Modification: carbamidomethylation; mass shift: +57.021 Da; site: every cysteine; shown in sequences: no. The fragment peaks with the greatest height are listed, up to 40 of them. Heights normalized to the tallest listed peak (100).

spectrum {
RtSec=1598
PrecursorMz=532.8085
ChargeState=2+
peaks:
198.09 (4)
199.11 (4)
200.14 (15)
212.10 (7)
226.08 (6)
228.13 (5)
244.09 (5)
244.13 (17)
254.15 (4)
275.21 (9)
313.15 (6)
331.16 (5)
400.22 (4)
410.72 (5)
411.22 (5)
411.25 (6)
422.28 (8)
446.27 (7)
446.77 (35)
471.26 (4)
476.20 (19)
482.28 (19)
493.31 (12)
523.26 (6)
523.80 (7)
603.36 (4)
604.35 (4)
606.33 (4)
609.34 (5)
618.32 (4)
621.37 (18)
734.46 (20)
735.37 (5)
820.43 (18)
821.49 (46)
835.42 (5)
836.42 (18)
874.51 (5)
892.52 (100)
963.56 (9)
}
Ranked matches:
#1 TAASLQAFKK	secure, 99%
Molecular formula: C48H81N13O14
Precursor error: -0.1 ppm
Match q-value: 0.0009
Protein's organism: Chaetomium thermophilum
Measured neutral mass: 1063.602 Da
Termini: one end was not made by the enzyme
Explained peaks:
244.13,b3
275.21,y2
313.15,b4-H2O
331.16,b4
400.22,int. ASLQ
411.25,y7^2
422.28,y3
446.77,y8^2
482.28,y9^2
493.31,y4
523.80,precursor-H2O^2
604.35,y5-NH3
621.37,y5
734.46,y6
821.49,y7
874.51,y8-H2O
892.52,y8
963.56,y9

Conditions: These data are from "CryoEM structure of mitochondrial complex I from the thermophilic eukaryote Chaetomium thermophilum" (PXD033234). Species of origin: Thermochaetoides thermophila. The sample: material: purified mitochondrial complex I. enzyme=trypsin. The fragmentation method was HCD, and the measurements were made on Orbitrap Fusion Lumos.